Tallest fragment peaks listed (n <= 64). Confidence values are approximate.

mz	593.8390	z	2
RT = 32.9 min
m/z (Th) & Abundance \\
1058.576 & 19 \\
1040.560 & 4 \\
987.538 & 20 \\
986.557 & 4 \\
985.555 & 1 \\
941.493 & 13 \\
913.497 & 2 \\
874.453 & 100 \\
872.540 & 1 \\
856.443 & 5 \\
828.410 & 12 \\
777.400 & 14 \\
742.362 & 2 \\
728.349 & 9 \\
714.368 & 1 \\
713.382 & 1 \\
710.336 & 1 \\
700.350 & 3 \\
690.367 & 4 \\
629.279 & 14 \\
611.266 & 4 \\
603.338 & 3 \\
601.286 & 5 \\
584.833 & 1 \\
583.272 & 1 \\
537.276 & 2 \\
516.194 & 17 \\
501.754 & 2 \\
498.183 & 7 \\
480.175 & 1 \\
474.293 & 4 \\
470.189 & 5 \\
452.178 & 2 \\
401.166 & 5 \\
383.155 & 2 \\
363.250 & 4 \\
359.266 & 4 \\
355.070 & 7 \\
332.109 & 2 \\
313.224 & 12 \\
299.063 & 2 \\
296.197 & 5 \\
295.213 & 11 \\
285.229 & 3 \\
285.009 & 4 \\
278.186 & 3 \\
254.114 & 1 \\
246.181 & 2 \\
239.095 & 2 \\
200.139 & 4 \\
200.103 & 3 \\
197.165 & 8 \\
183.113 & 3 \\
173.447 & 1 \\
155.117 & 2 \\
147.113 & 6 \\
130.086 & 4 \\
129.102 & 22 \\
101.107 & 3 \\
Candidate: KALPSSEDLVK
Match probability: 0.99
Chemical formula: C52H91N13O18; Theoretical neutral mass: 1185.6605 Da; Precursor mass error: +2.5 ppm; Backbone bonds with an ion: 10 of 10; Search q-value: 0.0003; Source protein: Dynamin-like GTPase OPA1, mitochondrial (OPA1, O60313); Protein positions: 154-164
Peak identities: y1 (147.113), y2 (246.181), y3 (359.266), y4 (474.293), y5 (603.338), y6 (690.367), y7 (777.400), y8 (874.453), y9 (987.538), y10 (1058.576), b2 (200.139), b3 (313.224), b7 (713.382), b8 (828.410), b9 (941.493), b10 (1040.560), y1-H2O (129.102), y1-NH3 (130.086), y8-H2O (856.443), b2-NH3 (183.113), b3-H2O (295.213), b3-NH3 (296.197), a1 (101.107), a3 (285.229), a9 (913.497), p-H2O²⁺ (584.833), internal-SED (332.109), internal-PSSE (401.166), internal-PSSED (516.194), internal-PSSEDL (629.279)

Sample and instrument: Material from Homo sapiens was analysed. Digestion: none; peptides measured without protease treatment. The mass spectrometer was Orbitrap Fusion.